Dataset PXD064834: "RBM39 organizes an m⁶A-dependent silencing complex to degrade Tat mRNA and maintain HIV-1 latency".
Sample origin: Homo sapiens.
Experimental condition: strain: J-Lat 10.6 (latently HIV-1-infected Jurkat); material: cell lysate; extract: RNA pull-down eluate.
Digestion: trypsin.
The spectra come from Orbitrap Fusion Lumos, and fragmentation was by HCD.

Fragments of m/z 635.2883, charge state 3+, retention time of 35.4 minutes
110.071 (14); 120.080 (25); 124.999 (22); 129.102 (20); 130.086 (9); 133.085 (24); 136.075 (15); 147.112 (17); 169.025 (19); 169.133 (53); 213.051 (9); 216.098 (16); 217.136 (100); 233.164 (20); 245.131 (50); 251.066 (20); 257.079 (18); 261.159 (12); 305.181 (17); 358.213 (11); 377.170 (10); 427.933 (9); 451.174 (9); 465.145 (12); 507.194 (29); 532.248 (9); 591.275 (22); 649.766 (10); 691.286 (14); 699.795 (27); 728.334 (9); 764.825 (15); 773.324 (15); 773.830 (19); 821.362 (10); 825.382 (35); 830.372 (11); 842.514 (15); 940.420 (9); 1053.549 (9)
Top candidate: IMLFTNEDN[+0.9840]PHGNDSAK 80%; IMLFTN[+0.9840]EDNPHGNDSAK 15%
Positional isomers that this scan does not fully resolve.
Taxon: Homo sapiens
Matched peaks, taking the likeliest candidate: 147.112 y1 +K | 305.181 y3 +SA | 591.275 y6 +GND | 728.334 y7 +H | 825.382 y8 +P | 940.420 y9 +N[+0.9840] | 649.766 y12++ +NED | 773.830 y14++ +FT | 830.372 y15++ +L | 245.131 b2 +IM | 358.213 b3 +L | 129.102 y1-H2O | 130.086 y1-NH3 | 691.286 y13-H2O++ | 764.825 y14-H2O++ | 821.362 y15-H2O++ | 217.136 a2 | 216.098 internal-TN | 233.164 internal-LF-CO | 261.159 internal-LF | 110.071 imm H | 120.080 imm F